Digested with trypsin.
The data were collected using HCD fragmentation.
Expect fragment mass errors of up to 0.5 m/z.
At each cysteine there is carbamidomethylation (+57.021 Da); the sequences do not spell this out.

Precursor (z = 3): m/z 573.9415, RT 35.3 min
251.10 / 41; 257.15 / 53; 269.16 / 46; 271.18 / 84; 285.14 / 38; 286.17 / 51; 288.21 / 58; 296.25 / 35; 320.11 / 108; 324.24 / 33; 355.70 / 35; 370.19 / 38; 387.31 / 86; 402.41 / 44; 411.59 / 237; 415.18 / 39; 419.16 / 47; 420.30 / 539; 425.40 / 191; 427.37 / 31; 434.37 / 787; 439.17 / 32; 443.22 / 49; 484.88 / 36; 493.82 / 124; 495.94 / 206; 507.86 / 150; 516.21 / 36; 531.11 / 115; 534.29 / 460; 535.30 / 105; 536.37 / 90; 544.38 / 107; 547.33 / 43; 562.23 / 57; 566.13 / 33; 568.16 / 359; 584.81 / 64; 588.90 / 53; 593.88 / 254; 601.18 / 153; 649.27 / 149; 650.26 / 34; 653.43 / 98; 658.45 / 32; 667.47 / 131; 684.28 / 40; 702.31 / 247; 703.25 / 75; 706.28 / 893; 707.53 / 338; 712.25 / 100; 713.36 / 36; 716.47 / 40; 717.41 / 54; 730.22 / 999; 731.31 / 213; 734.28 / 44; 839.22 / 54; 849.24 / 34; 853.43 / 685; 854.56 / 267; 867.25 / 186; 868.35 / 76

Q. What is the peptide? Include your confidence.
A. EREEGEHFGDFVIR
Chance of being right: 99%
Also possible: n/a

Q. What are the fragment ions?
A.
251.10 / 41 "none"; 257.15 / 53 "none"; 269.16 / 46 "none"; 271.18 / 84 "y_2-NH3"; 285.14 / 38 "none"; 286.17 / 51 "b_2"; 288.21 / 58 "y_2"; 296.25 / 35 "none"; 320.11 / 108 "none"; 324.24 / 33 "none"; 355.70 / 35 "none"; 370.19 / 38 "y_3-NH3"; 387.31 / 86 "none"; 402.41 / 44 "none"; 411.59 / 237 "none"; 415.18 / 39 "b_3"; 419.16 / 47 "none"; 420.30 / 539 "none"; 425.40 / 191 "none"; 427.37 / 31 "none"; 434.37 / 787 "b_7(2+)"; 439.17 / 32 "none"; 443.22 / 49 "none"; 484.88 / 36 "none"; 493.82 / 124 "none"; 495.94 / 206 "y_8(2+)"; 507.86 / 150 "b_8(2+)"; 516.21 / 36 "none"; 531.11 / 115 "y_13(3+)"; 534.29 / 460 "y_4"; 535.30 / 105 "y_4 M+1"; 536.37 / 90 "none"; 544.38 / 107 "none"; 547.33 / 43 "none"; 562.23 / 57 "none"; 566.13 / 33 "none"; 568.16 / 359 "parent-H2O(3+)"; 584.81 / 64 "none"; 588.90 / 53 "y_10(2+)"; 593.88 / 254 "b_10(2+)"; 601.18 / 153 "b_5"; 649.27 / 149 "y_5"; 650.26 / 34 "y_5 M+1"; 653.43 / 98 "y_11(2+)"; 658.45 / 32 "none"; 667.47 / 131 "b_11(2+)"; 684.28 / 40 "none"; 702.31 / 247 "none"; 703.25 / 75 "none"; 706.28 / 893 "y_6"; 707.53 / 338 "none"; 712.25 / 100 "b_6-H2O"; 713.36 / 36 "b_6-H2O M+1"; 716.47 / 40 "none"; 717.41 / 54 "none"; 730.22 / 999 "b_6"; 731.31 / 213 "b_6 M+1"; 734.28 / 44 "none"; 839.22 / 54 "none"; 849.24 / 34 "b_7-H2O"; 853.43 / 685 "y_7"; 854.56 / 267 "y_7 M+1"; 867.25 / 186 "b_7"; 868.35 / 76 "b_7 M+1"

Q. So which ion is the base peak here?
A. m/z 730.22 represents b_6, namely the first 6 residues (EREEGE), charge 1+.

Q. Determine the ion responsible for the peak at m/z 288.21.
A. mz=288.21; ion=y_2; description=the last 2 residues (IR), charge 1+

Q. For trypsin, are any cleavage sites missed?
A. Uncut after R2; total 1.

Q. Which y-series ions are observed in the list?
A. y2, y4, y5, y6, y7, y8, y10, y11 and y13.